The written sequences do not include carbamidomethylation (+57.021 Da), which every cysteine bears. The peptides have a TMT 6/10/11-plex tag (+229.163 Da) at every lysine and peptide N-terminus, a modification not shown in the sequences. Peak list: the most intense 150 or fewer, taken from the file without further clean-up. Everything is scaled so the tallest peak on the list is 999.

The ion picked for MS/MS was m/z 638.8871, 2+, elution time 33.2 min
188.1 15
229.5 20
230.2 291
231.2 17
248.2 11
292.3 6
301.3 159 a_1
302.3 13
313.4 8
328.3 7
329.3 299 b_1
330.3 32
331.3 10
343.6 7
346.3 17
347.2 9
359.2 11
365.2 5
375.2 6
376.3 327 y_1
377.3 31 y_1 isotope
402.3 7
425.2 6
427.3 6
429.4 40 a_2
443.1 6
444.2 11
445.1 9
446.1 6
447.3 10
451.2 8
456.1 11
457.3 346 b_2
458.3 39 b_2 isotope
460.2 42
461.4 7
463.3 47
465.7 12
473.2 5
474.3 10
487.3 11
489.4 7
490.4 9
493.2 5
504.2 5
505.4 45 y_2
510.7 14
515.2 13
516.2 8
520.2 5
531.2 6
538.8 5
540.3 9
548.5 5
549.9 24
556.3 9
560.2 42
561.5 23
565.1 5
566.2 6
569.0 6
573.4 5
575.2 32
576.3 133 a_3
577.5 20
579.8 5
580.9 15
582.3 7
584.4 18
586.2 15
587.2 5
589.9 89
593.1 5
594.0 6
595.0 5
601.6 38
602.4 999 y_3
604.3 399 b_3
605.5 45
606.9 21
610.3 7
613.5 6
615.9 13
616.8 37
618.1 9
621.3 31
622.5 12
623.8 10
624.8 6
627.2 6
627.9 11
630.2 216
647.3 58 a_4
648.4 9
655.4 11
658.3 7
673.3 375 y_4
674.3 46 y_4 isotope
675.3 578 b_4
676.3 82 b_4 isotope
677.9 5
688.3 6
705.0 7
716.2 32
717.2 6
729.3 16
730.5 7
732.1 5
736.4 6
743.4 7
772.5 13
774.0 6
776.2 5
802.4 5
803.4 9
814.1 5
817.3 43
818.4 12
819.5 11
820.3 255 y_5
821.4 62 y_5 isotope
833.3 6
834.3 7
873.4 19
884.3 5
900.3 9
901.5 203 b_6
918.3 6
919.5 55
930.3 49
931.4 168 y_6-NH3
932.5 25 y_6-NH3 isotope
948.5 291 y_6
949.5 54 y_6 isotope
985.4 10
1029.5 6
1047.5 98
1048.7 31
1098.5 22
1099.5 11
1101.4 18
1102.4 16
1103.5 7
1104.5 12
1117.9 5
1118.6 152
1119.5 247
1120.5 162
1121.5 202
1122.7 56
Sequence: VQFAPEK
Reliability: 99%
Modifications: only the fixed ones | Intensity explained: 62% | Backbone bonds with an ion: 6 of 6 | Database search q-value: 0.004 | Species: Homo sapiens | Order not fixed by the main ion series: none

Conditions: Source species: Homo sapiens. Recorded for this sample: material: cells (streptavidin-enriched proximity-labeled proteins); genotype: doxycycline-inducible AT1R-APEX overexpression; extract: biotin-streptavidin enrichment; method: TMT multiplexed labeling, Orbitrap. The digest was prepared with trypsin. Fragmentation type: CID. Fragments were measured at unit resolution, so match them within 0.5 m/z.